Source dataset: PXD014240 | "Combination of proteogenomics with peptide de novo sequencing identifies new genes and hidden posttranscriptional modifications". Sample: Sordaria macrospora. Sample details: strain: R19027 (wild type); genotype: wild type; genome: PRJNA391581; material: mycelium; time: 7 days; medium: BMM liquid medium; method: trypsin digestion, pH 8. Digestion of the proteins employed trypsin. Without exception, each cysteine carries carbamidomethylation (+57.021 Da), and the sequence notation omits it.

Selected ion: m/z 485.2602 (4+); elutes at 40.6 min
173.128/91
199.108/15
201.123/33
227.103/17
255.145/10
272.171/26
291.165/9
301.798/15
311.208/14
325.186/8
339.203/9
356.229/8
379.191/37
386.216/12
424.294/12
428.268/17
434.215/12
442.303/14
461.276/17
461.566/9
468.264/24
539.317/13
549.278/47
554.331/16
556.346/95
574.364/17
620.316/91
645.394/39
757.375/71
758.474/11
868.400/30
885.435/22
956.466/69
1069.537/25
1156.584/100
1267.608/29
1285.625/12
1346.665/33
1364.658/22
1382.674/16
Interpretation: SLKINPESLAQHAYNPR 0.99
PTMs: none
Calculated mass: 1937.0119 Da
Precursor mass error: -0.1 ppm
Matched intensity: 78%
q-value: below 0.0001
Source protein: N-acetyltransferase domain-containing protein (SMACR_03288, A0A8S9A1L5)
Taxon: Sordaria macrospora
Residues the ladder does not order: S1-L2, K3-I4, S8-L9, P16-R17
Annotation: {"173.13": "a2", "199.11": "internal PE-28", "201.12": "b2", "227.10": "internal PE", "255.15": "y2-17", "272.17": "y2", "311.21": "b3-18", "356.23": "internal KIN", "379.19": "y6^2", "386.22": "y3", "424.29": "b4-18", "442.30": "b4", "461.57": "y12^3", "539.32": "b5-17", "549.28": "y4", "556.35": "b5", "620.32": "y5", "757.38": "y6", "868.40": "y7-17", "885.44": "y7", "956.47": "y8", "1156.58": "y10", "1267.61": "y11-18", "1285.63": "y11", "1364.66": "y12-18", "1382.67": "y12"}
Probable co-eluting peptide: NPLALGIGSK [z=2] - y3 291.17, b3 325.19, y5 461.28, y7 645.39, y8 758.47